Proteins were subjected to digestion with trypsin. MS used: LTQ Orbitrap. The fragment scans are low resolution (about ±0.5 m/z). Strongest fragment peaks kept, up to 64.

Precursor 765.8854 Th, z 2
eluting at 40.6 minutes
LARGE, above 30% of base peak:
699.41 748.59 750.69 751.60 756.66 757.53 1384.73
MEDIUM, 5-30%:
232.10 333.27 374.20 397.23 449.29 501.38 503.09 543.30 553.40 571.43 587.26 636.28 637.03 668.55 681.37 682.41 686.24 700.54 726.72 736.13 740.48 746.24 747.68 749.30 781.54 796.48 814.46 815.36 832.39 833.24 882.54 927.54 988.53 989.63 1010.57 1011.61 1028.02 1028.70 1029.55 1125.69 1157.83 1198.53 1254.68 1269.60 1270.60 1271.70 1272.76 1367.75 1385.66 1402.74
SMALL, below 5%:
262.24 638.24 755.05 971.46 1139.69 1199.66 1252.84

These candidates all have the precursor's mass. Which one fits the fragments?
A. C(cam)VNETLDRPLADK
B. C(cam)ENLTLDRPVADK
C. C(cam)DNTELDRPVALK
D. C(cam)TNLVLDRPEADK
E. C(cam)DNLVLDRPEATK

A: C(cam)VNETLDRPLADK. Tally of matched b and y ions: 18 for A, 7 for B, 6 for C, 6 for D and 5 for E.

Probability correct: 99%
Annotated peaks: a2 232.10 | y2 262.24 | y3 333.27 | b3 374.20 | b4 503.09 | y5 543.30 | b5-NH3 587.26 | y11++ 636.28 | y6-H2O 681.37 | y6 699.41 | y6 13C 700.54 | parent-H2O++ 756.66 | y7-H2O 796.48 | y7 814.46 | b7 832.39 | b7 13C 833.24 | y8 927.54 | b8-NH3 971.46 | b8 988.53 | b8 13C 989.63 | y9-H2O 1010.57 | y9-NH3 1011.61 | y9 1028.70 | y9 13C 1029.55 | y10-H2O 1139.69 | b10 1198.53 | b10 13C 1199.66 | y11-NH3 1254.68 | b11 1269.60 | b11 13C 1270.60 | y11 1271.70 | y11 13C 1272.76 | b12 1384.73 | b12 13C 1385.66